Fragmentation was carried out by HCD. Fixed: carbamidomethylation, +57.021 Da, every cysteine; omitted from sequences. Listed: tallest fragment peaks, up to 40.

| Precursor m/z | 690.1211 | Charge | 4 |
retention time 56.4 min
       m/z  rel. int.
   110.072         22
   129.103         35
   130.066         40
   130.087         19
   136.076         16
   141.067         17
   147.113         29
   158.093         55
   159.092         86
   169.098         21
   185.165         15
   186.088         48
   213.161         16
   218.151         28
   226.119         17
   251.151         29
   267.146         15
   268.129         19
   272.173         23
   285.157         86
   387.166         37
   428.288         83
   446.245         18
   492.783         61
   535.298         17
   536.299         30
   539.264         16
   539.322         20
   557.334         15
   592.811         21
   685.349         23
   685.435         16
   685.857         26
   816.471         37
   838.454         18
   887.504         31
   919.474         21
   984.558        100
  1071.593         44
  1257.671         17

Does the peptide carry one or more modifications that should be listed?
None to report.

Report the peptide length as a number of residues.
It contains 26 residues.

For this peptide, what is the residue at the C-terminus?
K = lysine.

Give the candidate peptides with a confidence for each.
NAVIHLGHSNGTVSLWSPAMKEPLAK
Probability: 99%

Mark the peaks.
984.56 [y9]; 159.09 [Imm-W]; 285.16 [b3]; 428.29 [y4]; 492.78 [y9 2+]; 158.09 [a2]; 186.09 [b2]; 1071.59 [y10]; 816.47 [y7]; 129.10 [y1-H2O]; 887.50 [y8]; 536.30 [y10 2+]; 147.11 [y1]; 251.15 [int(IH)]; 218.15 [y2]; 685.35 [b14-H2O 2+]; 110.07 [Imm-H]; 169.10 [int(PA)]; 539.32 [y5-H2O]; 268.13 [b3-NH3]; 130.09 [y1-NH3]; 1257.67 [y11]; 535.30 [b5]; 213.16 [int(VI)]; 557.33 [y5]; 267.15 [b3-H2O]; 185.17 [int(VI-CO)]

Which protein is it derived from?
WD repeat-containing protein 46 (WDR46, O15213), residues 329 to 354.